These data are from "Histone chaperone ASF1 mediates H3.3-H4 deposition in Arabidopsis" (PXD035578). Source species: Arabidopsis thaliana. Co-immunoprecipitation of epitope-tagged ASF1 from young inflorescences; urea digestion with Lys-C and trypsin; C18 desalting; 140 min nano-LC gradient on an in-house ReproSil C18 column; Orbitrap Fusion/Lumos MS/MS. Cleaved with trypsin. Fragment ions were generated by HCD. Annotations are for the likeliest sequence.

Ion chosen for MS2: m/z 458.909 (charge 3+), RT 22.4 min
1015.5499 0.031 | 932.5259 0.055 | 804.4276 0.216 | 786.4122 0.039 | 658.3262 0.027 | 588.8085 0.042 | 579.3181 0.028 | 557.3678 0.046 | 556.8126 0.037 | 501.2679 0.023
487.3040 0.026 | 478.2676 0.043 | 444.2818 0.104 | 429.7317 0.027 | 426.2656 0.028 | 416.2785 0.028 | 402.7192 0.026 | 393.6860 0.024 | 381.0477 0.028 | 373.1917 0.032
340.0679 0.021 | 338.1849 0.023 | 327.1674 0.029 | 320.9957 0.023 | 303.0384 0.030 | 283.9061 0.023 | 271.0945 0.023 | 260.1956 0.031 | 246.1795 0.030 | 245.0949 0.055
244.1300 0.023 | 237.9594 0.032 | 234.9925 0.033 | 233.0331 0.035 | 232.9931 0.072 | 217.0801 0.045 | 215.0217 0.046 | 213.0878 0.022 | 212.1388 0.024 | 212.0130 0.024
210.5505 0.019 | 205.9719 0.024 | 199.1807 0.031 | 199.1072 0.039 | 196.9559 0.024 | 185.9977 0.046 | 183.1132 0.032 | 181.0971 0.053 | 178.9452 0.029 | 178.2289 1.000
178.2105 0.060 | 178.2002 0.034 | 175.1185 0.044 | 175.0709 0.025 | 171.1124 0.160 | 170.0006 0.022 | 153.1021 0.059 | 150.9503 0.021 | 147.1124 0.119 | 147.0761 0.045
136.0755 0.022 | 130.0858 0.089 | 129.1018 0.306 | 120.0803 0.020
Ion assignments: 129.10 y1-H2O, 804.43 y7, 171.11 a2, 147.11 y1, 130.09 y1-NH3, 932.53 y8, 181.10 b2-H2O, 478.27 y4, 588.81 y10++, 199.11 b2, 786.41 y7-H2O, 556.81 y10-CH4SO++, 373.19 internal PM(+15.99)K, 260.20 y2, 327.17 internal PQT, 579.32 y5, 658.33 internal PQTSML, 402.72 y7++
Putative IDs:
1) TPPM(+15.99)KPQTSMLK (99%)
Modifications: oxidation on M4; Chemical formula: C59H103N15O18S2; Bonds covered: 7 of 11; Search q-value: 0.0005; Measured neutral mass: 1373.705 Da; Residues whose order the peaks leave open: T1-P2, P3-M4, P6-Q7, S9-M10